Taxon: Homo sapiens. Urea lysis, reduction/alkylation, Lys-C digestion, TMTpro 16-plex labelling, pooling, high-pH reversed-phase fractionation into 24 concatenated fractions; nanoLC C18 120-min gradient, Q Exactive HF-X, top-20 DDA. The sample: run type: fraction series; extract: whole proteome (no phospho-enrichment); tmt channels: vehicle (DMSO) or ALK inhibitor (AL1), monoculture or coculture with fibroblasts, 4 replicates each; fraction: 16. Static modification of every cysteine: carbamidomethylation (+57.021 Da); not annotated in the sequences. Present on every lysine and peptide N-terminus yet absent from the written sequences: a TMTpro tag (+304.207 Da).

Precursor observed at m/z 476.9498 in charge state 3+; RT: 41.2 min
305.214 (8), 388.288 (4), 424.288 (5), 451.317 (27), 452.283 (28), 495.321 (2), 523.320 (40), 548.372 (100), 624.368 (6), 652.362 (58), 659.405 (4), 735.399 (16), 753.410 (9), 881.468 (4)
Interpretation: FAETQPK (prob. 99%)
Share of listed intensity explained: 99% | Cleavages seen: 6 of 6 | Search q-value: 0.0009 | Precursor neutral mass: 1427.828 Da | Order not fixed by the main ion series: none
Fragment matches: 305.214 [cleaved tag], 424.288 [a1], 451.317 [y1], 452.283 [b1], 495.321 [a2], 523.320 [b2], 548.372 [y2], 624.368 [a3], 652.362 [b3], 659.405 [y3-NH3], 735.399 [b4-H2O], 753.410 [b4], 881.468 [b5]